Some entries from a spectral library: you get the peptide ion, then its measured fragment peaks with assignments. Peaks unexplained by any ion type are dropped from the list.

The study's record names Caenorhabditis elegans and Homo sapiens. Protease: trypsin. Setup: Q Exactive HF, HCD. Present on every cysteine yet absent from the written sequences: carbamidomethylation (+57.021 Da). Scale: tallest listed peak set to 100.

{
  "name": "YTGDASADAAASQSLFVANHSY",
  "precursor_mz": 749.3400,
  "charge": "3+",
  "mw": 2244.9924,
  "peaks": [[237.124, 85, "a2"], [265.119, 62, "b2"], [274.102, 42, "internal-TGD"], [323.145, 34, "internal-ANH"], [345.139, 30, "internal-TGDA"], [388.161, 31, "y3-H2O"], [406.173, 78, "y3"], [410.177, 36, "internal-ANHS"], [520.216, 55, "y4"], [591.253, 89, "y5"], [690.322, 85, "y6"], [781.306, 55, "b8"], [820.365, 45, "y7-NH3"], [837.389, 100, "y7"], [852.334, 49, "b9"], [923.374, 48, "b10"], [994.412, 26, "b11"], [1037.501, 40, "y9"]]
}
Reliability: confident

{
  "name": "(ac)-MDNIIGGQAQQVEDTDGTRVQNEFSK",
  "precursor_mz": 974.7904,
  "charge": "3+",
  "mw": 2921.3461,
  "peaks": [[202.082, 18, "internal-DN-CO"], [227.175, 15, "internal-II"], [228.135, 10, "internal-NI"], [230.078, 100, "internal-DN"], [234.145, 11, "y2"], [243.109, 23, "internal-QN"], [244.093, 11, "internal-NE"], [257.126, 12, "internal-QQ"], [289.085, 24, "b2"], [314.145, 12, "internal-GGQA"], [357.178, 11, "internal-QVE"], [375.135, 25, "a3"], [381.217, 15, "y3"], [403.127, 92, "b3"], [488.221, 33, "a4"], [516.211, 48, "b4"], [624.307, 14, "y5"], [629.296, 10, "b5"], [982.456, 16, "y17-NH3++"], [1017.486, 10, "y18-H2O++"], [1026.488, 22, "y18++"], [1119.036, 16, "y20++"], [1138.538, 10, "y21-H2O++"], [1139.028, 27, "y21-NH3++"], [1147.547, 70, "y21++"], [1165.609, 40, "y10"], [1195.570, 20, "y22-NH3++"], [1204.083, 51, "y22++"], [1381.666, 21, "y12"], [1496.702, 12, "y13"], [1625.736, 27, "y14"], [1724.820, 15, "y15"]]
}
Reliability: confident

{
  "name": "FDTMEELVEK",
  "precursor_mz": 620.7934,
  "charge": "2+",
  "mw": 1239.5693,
  "peaks": [[86.097, 23, "imm L/I"], [102.056, 4, "imm E"], [104.054, 4, "imm M"], [120.081, 100, "imm F"], [129.103, 11, "y1-H2O"], [130.087, 8, "y1-NH3"], [147.113, 16, "y1"], [201.124, 4, "internal-VE-CO"], [205.101, 8, "internal-TM-CO"], [213.161, 3, "internal-LV"], [229.116, 3, "internal-VE"], [233.094, 6, "internal-TM"], [235.108, 26, "a2"], [258.145, 10, "y2-H2O"], [259.093, 5, "internal-EE"], [261.092, 4, "internal-ME"], [263.103, 26, "b2"], [276.156, 11, "y2"], [346.141, 6, "b3-H2O"], [354.167, 2, "internal-EEL-H2O"], [362.138, 3, "internal-TME"], [364.150, 8, "b3"], [372.176, 7, "internal-EEL"], [375.224, 12, "y3"], [390.133, 6, "internal-MEE"], [471.248, 3, "internal-EELV"], [488.308, 6, "y4"], [491.183, 4, "internal-TMEE"], [503.220, 3, "internal-MEEL"], [617.353, 7, "y5"], [728.385, 3, "y6-H2O"], [746.394, 15, "y6"], [877.434, 7, "y7"], [978.478, 8, "y8"], [1075.500, 3, "y9-H2O"], [1093.512, 6, "y9"]]
}
Reliability: confident

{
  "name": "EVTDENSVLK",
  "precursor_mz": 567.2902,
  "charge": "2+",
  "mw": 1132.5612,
  "peaks": [[84.045, 26, "imm E-H2O"], [84.081, 20, "imm K-NH3"], [86.097, 53, "imm L/I"], [102.056, 23, "a1"], [129.103, 36, "y1-H2O"], [130.086, 29, "y1-NH3"], [147.113, 53, "y1"], [201.124, 100, "a2"], [211.108, 17, "b2-H2O"], [229.117, 13, "b2"], [260.197, 26, "y2"], [312.155, 8, "b3-H2O"], [359.266, 6, "y3"], [446.297, 7, "y4"], [560.339, 14, "y5"], [671.369, 6, "y6-H2O"], [689.385, 20, "y6"], [804.415, 24, "y7"], [905.463, 32, "y8"]]
}
Reliability: confident

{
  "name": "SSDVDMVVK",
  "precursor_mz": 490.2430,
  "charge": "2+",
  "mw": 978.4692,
  "peaks": [[72.082, 90, "imm V"], [84.081, 42, "imm K-NH3"], [88.040, 11, "imm D"], [104.053, 20, "imm M"], [129.102, 93, "y1-H2O"], [130.087, 37, "y1-NH3"], [147.077, 100, "a2"], [147.113, 76, "y1"], [157.061, 27, "b2-H2O"], [175.072, 56, "b2"], [246.181, 41, "y2"], [272.089, 18, "b3-H2O"], [290.099, 16, "b3"], [330.130, 38, "internal-DVD"], [345.250, 12, "y3"], [346.143, 28, "internal-VDM"], [445.212, 10, "internal-VDMV"], [461.170, 19, "internal-DVDM"], [476.288, 17, "y4"], [591.316, 25, "y5"], [690.389, 18, "y6"], [805.420, 21, "y7"]]
}
Reliability: confident